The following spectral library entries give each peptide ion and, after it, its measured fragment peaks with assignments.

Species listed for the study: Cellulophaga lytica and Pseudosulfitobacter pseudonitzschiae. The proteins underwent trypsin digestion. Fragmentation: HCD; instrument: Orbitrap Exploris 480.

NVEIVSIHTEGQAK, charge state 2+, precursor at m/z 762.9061
102.0550 6 E immonium
107.8365 4
118.8449 3
129.1022 7 y1-H2O+
141.1024 6
147.1129 8 y1+
169.0972 6
186.1237 79 a2+
214.1188 78 b2+
215.1428 5
218.1503 8 y2+
229.1181 4 int VE
243.1339 6 int EI
326.1344 7 b3-NH3+
342.2034 6 int VEI
343.1615 93 b3+
348.1882 7
403.2306 13 y4+
411.2244 5
428.2531 4 a4+
439.2211 5 b4-NH3+
442.2314 4 y8++
456.2458 43 b4+
485.7524 7 y9++
518.2968 5
525.2642 6
532.2735 10 y5+
535.2877 12 y10++
538.2953 3
555.3136 9 b5+
591.8277 14 y11++
624.3289 5
633.3208 28 y6+
638.3433 5
642.3489 5 b6+
647.3447 13 y12-H2O++
656.3495 29 y12++
705.8829 7 y13++
710.8766 10
745.3950 6
745.8799 4
752.3728 6 y7-H2O+
753.3578 8 y7-NH3+
753.9014 6 p-H2O++
754.3951 11 p-NH3++
770.3799 62 y7+
824.3929 5
852.4247 4
883.4653 24 y8+
892.4889 5 b8+
923.4576 5
952.4886 8 y9-H2O+
953.4788 5 y9-NH3+
970.4966 100 y9+
1051.5524 6 y10-H2O+
1069.5649 97 y10+
1079.5483 5
1164.6492 3 y11-H2O+
1165.6041 6
1182.6493 44 y11+
1293.6793 9 y12-H2O+
1307.6615 4 b12+
1311.6907 54 y12+
1378.6964 3 b13+
How sure: 99%

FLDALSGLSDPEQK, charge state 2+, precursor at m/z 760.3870
106.7223 3
120.0808 41 F immonium
129.1022 8 y1-H2O+
136.0759 3
147.1127 5 y1+
157.1336 17
159.0925 3
185.1286 11
187.0713 4 int DA
201.1236 8 int LS
202.0824 4
229.1177 5 int LD
233.1651 47 a2+
257.1617 3 y2-H2O+
258.1453 7 y2-NH3+
261.1600 21 b2+
275.1717 10 y2+
299.1712 5
300.1550 19 int LDA
315.1679 5
334.1386 4
355.1608 8 int PEQ
368.1900 5
376.1863 48 b3+
386.2025 5 y3-H2O+
413.2411 3 int LDAL
419.2292 9 a4+
444.2548 3
447.2243 34 b4+
477.2672 4
483.2541 3 y4-H2O+
484.2380 5 y4-NH3+
501.2671 89 y4+
515.2878 7
516.2438 4
532.3135 11 a5+
560.3091 6 b5+
605.3682 3
616.2945 10 y5+
647.3489 4
686.3154 3
703.3270 27 y6+
704.3435 7
727.3632 4
752.4359 3
784.4036 6
816.4103 10 y7+
823.4683 5
841.9157 13
873.4330 46 y8+
891.4504 14
942.4470 5 y9-H2O+
947.9957 4
952.5093 5
960.4643 100 y9+
991.5142 6
1048.5256 4
1053.5542 12
1073.5487 30 y10+
1118.5951 4
1144.5861 15 y11+
1223.6627 10
1259.6125 36 y12+
1352.7225 5
How sure: 99%

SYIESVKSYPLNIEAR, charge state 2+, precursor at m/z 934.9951
103.8819 4
103.8918 10
103.9378 2
103.9476 6
118.0670 3
129.1023 12
132.3007 2
175.1190 5 y1+
223.1078 13 a2+
228.1715 3 int VK
243.1342 7 int IE
246.1563 14 y2+
251.1029 25 b2+
298.1409 2
312.1561 4 int IES-H2O
330.1662 5 int IES
364.1871 18 b3+
375.1995 5 y3+
406.1987 3 int YIE
411.2249 2
419.1927 6
449.1674 3
465.2339 3 a4+
475.2193 4 b4-H2O+
488.2826 3 y4+
493.2299 15 b4+
530.2267 3
532.2772 7
544.2428 4
547.2802 2
548.2244 3
562.2516 16 b5-H2O+
580.2610 12 b5+
595.8300 12 y10++
602.3231 4 y5+
633.3299 3
643.3072 4
645.3617 4 y11++
661.3182 15 b6-H2O+
679.3312 5 b6+
688.8812 12 y12++
715.4122 2 y6+
744.3997 4 y13-H2O++
753.4028 16 y13++
795.4321 2 y7-NH3+
807.4283 3 b7+
809.9437 17 y14++
812.4636 66 y7+
858.4365 3
876.4481 5 b8-H2O+
891.4854 3
894.4555 15 b8+
925.9898 14 p-H2O++
975.5276 35 y8+
1039.5109 12 b9-H2O+
1044.5403 3 y9-H2O+
1057.5209 9 b9+
1062.5591 100 y9+
1173.6348 2 y10-NH3+
1190.6545 76 y10+
1289.7258 15 y11+
1376.7543 22 y12+
1505.7993 16 y13+
1623.8258 3 b14+
How sure: 99%

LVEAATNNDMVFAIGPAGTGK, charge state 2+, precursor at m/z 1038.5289
129.1024 7 y1-H2O+
136.0751 3
147.1131 3 y1+
175.1193 4
185.1649 20 a2+
201.0872 2 int EA
204.1342 3 y2+
213.1591 17 b2+
229.1204 3 int VE
272.1253 6 int EAA
300.1557 5 int VEA
305.1835 3 y3+
314.1715 3
342.2027 14 b3+
355.1639 2
362.2027 10 y4+
371.1922 3 int VEAA
384.1916 4 int PAGTG
385.2043 4
413.2420 14 b4+
439.2570 3
456.2835 5 a5+
460.2280 3
484.2805 6 b5+
530.2936 24 y6+
567.3168 4 b6-H2O+
569.3054 7 y7-H2O+
585.3250 3 b6+
587.3158 100 y7+
658.2621 2
700.4019 25 y8+
771.4385 25 y9+
772.4523 9
773.4359 3
796.3677 3 b8-NH3+
911.3862 3
918.5083 40 y10+
924.4296 2
928.4206 3 b9+
946.4568 3
947.4093 2
1006.4933 3
1007.4752 2
1017.5829 14 y11+
1018.5692 6
1021.4977 5
1029.5135 6 p-H2O++
1054.5925 6
1124.5381 2
1141.5725 4
1142.5328 2
1148.6238 9 y12+
1223.6035 5
1263.6248 9 y13+
1377.6731 9 y14+
1378.7002 7
1491.7190 11 y15+
1492.7479 6
1504.7142 3
1592.7583 12 y16+
1622.9402 2
1663.8385 4 y17+
1664.8317 6 y17+ M+1
1735.8834 3
How sure: 99%